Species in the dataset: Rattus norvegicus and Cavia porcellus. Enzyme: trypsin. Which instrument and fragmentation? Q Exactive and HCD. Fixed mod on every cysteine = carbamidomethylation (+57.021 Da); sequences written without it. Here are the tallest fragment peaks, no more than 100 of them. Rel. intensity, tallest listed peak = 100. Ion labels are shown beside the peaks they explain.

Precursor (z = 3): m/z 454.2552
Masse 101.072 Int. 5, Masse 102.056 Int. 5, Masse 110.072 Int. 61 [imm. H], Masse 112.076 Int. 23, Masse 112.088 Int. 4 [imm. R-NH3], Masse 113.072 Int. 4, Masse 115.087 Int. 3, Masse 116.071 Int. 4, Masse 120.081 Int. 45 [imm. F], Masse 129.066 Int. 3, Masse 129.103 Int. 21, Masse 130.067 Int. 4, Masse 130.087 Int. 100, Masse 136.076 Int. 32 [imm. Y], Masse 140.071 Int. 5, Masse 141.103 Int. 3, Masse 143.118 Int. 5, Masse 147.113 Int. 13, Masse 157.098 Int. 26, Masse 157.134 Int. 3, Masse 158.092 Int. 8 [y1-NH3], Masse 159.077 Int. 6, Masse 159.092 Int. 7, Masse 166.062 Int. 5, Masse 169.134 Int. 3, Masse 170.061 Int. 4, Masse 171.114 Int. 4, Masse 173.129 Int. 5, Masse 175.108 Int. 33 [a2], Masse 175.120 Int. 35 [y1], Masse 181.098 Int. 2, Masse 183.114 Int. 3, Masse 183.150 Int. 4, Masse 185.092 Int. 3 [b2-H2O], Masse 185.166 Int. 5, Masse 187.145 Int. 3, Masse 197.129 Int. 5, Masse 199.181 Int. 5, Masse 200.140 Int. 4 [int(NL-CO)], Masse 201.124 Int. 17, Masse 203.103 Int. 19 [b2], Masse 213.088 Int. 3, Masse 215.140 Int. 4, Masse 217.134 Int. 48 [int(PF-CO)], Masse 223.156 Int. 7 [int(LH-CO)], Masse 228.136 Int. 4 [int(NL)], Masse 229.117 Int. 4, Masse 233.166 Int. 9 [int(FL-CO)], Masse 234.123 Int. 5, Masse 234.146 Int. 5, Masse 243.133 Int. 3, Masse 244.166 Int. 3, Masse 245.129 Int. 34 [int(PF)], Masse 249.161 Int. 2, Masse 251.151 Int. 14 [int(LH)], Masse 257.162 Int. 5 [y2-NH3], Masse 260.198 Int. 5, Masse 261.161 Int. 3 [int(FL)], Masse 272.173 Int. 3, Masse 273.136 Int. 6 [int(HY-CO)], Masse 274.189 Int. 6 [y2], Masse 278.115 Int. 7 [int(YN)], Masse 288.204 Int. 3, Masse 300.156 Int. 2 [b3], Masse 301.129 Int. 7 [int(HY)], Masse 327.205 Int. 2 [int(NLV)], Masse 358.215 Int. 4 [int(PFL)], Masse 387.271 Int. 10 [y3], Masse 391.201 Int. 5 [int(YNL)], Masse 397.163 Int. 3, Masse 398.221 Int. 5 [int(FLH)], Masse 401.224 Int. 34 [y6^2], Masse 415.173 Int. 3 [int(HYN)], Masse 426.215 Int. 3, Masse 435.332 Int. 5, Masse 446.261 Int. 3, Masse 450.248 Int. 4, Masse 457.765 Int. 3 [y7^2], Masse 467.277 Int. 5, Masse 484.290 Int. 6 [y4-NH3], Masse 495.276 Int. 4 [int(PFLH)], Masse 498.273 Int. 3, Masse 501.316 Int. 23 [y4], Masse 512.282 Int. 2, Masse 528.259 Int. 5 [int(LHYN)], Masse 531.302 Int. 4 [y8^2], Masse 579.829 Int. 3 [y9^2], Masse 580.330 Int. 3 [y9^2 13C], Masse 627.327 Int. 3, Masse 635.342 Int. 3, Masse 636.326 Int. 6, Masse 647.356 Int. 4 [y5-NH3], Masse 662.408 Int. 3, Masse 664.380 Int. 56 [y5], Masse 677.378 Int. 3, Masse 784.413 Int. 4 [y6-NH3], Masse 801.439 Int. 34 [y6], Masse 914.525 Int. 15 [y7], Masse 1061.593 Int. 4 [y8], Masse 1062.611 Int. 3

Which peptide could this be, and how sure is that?
TTPFLHYNLVR - confident

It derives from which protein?
Retinoic acid receptor responder 1 (RARRES1, A0A286X812, Cavia porcellus), residues 111 to 121.